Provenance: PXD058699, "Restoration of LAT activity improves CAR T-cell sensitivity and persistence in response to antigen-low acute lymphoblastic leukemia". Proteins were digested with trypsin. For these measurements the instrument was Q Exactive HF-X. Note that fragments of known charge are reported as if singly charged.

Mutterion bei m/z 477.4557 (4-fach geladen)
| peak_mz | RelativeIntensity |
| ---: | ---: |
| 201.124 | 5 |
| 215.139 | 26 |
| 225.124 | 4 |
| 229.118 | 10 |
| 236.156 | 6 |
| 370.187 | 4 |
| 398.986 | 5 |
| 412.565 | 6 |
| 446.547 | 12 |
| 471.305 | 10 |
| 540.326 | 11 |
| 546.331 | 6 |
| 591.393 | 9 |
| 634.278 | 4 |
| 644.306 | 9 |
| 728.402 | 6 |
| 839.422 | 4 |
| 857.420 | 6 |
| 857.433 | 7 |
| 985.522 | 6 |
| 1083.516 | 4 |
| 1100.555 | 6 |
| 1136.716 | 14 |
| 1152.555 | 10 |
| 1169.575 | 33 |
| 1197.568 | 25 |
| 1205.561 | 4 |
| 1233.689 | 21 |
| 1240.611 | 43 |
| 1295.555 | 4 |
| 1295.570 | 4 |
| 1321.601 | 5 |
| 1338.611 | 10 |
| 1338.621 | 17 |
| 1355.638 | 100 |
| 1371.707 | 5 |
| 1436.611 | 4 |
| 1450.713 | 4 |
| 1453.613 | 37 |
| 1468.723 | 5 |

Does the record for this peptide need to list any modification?
Yes. Mods: phosphorylation on S6 and phosphorylation on S12.

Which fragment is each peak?
a(2) (215.14); b(2)-H2O (225.12); y(4)²⁺ (236.16); y(4) (471.31); y(5)-H3PO4 (540.33); y(11)-H3PO4²⁺ (634.28); y(7)-H3PO4 (728.40); y(8)-H3PO4 (857.43); y(9)-H3PO4 (985.52); y(9) (1083.52); y(10)-H3PO4 (1100.56); y(12)-H3PO4 (1338.61); y(12) (1436.61); y(13)-H3PO4 (1453.61)

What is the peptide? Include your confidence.
EIIDAS(ph)DKEGMS(ph)PAKR
Conf.: very high
Could also be: none

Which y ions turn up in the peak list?
y4, y9 and y12.